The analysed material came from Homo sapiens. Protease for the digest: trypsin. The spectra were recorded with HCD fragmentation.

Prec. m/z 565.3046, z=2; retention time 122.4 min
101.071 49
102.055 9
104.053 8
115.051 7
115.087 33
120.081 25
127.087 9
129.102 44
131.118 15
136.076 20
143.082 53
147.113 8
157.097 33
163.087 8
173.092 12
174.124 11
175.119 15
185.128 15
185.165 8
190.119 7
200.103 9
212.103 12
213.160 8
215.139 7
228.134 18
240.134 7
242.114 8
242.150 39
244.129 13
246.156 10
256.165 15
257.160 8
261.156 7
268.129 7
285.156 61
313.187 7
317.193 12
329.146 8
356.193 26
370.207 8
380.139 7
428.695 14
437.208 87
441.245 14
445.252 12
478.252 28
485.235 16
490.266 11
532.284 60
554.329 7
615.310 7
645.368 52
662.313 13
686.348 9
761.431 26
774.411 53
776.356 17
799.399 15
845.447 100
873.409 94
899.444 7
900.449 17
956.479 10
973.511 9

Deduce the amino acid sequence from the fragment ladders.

Precursor m/z = 565.3046, charge = 2+, neutral mass = 1128.595 Da.

For the y series, read from the C-terminus and start from water plus a proton (19.018):
y1 175.119: +156.101 = R
y2 246.156: +71.037 = A
y3 317.193: +71.037 = A
y4 445.252: +128.059 = Q
y5 532.284: +87.032 = S
y6 645.368: +113.084 = L/I
y7 774.411: +129.043 = E
y8 845.447: +71.036 = A
y9 973.511: +128.064 = Q
What remains between the final y ion and the whole peptide (MH+)? 156.09 = maybe R, or G + V; order not shown

b-ion series, N-terminus onward, starting at 1.007 (a proton):
b? 157.097: +156.090 = maybe R, or G + V; order not shown
b? 285.156: +128.059 = Q
b? 356.193: +71.037 = A
b? 485.235: +129.042 = E

Combined: (156.090 Da)QAELSQAAR. These steps give only the mass of each gap. Mass does not tell L from I, so L stands for either.

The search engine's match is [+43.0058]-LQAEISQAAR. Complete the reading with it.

156.090: [+43.0058]-L, 156.090 by calculation
Total: 1128.589 Da calculated, 1128.595 Da from the precursor.

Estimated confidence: 99%
Fragment ions: 101.071 [imm Q], 102.055 [imm E], 115.087 [internal AA-CO], 129.102 [a1+], 143.082 [internal AA], 157.097 [b1+], 175.119 [y1+], 200.103 [internal QA], 246.156 [y2+], 257.160 [a2+], 268.129 [b2-NH3+], 285.156 [b2+], 317.193 [y3+], 329.146 [internal QAE], 356.193 [b3+], 445.252 [y4+], 478.252 [y9-H2O++], 485.235 [b4+], 532.284 [y5+], 645.368 [y6+], 774.411 [y7+], 845.447 [y8+], 956.479 [y9-NH3+], 973.511 [y9+]